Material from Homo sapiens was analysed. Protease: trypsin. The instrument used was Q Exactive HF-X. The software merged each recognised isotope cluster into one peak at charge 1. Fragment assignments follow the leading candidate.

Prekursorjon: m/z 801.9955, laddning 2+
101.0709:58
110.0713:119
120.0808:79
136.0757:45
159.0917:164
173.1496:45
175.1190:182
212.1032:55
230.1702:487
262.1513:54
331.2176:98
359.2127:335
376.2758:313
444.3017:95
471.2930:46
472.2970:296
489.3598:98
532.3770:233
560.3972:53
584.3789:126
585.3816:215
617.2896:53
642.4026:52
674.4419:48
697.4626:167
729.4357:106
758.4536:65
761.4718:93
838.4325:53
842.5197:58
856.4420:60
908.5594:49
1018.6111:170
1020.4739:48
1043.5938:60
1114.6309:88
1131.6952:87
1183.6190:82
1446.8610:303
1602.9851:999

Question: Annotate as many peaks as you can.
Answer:
y1+ +K(+229.16)	376.2758
y2+ +I	489.3598
y3+ +A	560.3972
y4+ +N	674.4419
y5+ +S	761.4718
y8+ +GSL	1018.6111
y9+ +I	1131.6952
b1+ +(+229.16)-E	359.2127
b2+ +I	472.2970
b3+ +I	585.3816
b4+ +G	642.4026
b5+ +S	729.4357
b6+ +L	842.5197
b8+ +SN	1043.5938
b9+ +A	1114.6309
a1+	331.2176
a2+	444.3017
prec+	1602.9851
tag ion	230.1702

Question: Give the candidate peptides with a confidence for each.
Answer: (+229.16)-EIIGSLSNAIK(+229.16)
Probability: 99%
Alternatives: n/a

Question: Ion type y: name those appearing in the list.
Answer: y1, y2, y3, y4, y5, y8 and y9.

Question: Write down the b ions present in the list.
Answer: b1, b2, b3, b4, b5, b6, b8 and b9.

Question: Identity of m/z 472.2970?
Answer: Assignment for m/z 472.2970: b2+, i.e. the first 2 residues (EI), charge 1+.